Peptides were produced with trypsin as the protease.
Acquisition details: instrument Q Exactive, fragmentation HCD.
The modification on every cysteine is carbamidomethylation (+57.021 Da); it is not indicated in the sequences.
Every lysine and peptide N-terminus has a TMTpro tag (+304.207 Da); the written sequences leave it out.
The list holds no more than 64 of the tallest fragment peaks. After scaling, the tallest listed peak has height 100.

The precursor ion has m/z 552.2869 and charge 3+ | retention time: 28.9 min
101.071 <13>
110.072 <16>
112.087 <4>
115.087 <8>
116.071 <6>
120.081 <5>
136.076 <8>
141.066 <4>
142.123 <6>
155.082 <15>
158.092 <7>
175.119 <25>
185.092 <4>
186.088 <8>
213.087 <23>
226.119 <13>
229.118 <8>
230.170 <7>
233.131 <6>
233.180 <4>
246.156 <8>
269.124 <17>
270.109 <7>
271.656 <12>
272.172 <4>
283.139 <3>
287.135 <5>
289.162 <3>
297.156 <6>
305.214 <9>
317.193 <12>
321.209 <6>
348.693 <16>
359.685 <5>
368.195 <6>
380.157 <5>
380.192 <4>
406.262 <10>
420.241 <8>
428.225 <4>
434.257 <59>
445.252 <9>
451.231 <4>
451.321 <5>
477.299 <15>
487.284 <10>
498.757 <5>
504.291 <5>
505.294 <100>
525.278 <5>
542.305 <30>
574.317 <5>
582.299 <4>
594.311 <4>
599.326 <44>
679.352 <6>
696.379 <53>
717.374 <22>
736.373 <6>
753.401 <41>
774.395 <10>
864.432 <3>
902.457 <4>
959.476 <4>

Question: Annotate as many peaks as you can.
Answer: b2 (505.294), b1 (434.257), y7 (696.379), y6 (599.326), y8 (753.401), y5 (542.305), y1 (175.119), int PD (213.087), b4 (717.374), y7^2 (348.693), int GP (155.082), a2 (477.299), Imm-Q (101.071), int PQ (226.119), y5^2 (271.656), y3 (317.193), b2-18 (487.284), a1 (406.262), b5 (774.395), y4 (445.252), cleaved tag (305.214), y2 (246.156), int GQ (186.088), int PDG (270.109), y1-17 (158.092), int PQA (297.156), y8-17 (736.373), int PQAA (368.195), y7-17 (679.352), y5-17 (525.278), y6-17 (582.299), int PGPQ (380.192), b6 (902.457), b7 (959.476), Imm-R-17 (112.087), int PGPQA (451.231), int PD-28 (185.092), y4-17 (428.225), int QGP (283.139), y9-17 (864.432)

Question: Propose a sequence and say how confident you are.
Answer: EAPDGQGPGPQAAR (very strong)

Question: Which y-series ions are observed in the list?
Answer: y1, y2, y3, y4, y5, y6, y7 and y8.